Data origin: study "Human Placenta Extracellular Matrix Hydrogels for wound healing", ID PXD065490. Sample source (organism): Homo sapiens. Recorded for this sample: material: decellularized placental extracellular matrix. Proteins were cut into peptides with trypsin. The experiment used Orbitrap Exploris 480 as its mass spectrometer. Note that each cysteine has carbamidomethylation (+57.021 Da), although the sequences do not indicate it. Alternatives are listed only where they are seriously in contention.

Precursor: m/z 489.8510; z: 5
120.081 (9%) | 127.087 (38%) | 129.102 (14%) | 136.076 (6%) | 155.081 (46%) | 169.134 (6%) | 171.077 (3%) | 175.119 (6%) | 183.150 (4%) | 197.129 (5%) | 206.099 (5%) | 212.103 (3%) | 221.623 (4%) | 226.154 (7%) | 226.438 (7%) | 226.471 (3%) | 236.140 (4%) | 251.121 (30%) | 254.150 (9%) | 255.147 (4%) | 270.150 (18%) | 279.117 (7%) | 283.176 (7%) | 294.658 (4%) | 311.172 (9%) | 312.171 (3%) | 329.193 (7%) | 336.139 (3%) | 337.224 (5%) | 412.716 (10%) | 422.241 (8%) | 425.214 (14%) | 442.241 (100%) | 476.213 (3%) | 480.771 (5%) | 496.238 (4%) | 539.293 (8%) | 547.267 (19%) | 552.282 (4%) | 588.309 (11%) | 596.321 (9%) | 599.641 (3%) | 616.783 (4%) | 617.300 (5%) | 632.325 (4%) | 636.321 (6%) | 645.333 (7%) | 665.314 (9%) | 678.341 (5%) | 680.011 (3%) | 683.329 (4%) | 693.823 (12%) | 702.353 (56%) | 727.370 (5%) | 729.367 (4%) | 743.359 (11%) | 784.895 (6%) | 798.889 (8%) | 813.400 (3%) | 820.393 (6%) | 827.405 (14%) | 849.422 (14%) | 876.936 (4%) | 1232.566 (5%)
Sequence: GPVGPSGPPGKDGTSGHPGPIGPP(ox)GPR (90%)
Molecular formula: C106H165N33O34
Intensity explained: 56%
Bonds covered: 13 of 26
Taxon: Homo sapiens
Observed mass: 2444.219 Da
Residues whose order the peaks leave open: G1-P2, S6-G7, P9-H17, P18-G19, P20-I21, G25-P26
Peak annotations:
y1 +R: 175.119
y3 +GP: 329.193
y4 +P(ox): 442.241
y4++: 221.623
y5 +P: 539.293
y5++: 270.150
y6 +G: 596.321
y10++: 480.771
y19+++: 599.641
y22+++ +SGP: 680.011
b2 +GP: 155.081
b3 +V: 254.150
b4 +G: 311.172
b7 +PSG: 552.282
b17++: 743.359
b19++ +PG: 820.393
b19+++: 547.267
b22+++ +PIG: 636.321
y2-NH3: 255.147
y3-NH3: 312.171
y4-NH3: 425.214
y17-NH3++: 813.400
b3-H2O: 236.140
a2: 127.087
a3: 226.154
a4: 283.176
internal-PV-CO: 169.134
internal-P(ox)G: 171.077
internal-PV: 197.129
internal-PGPIG: 422.241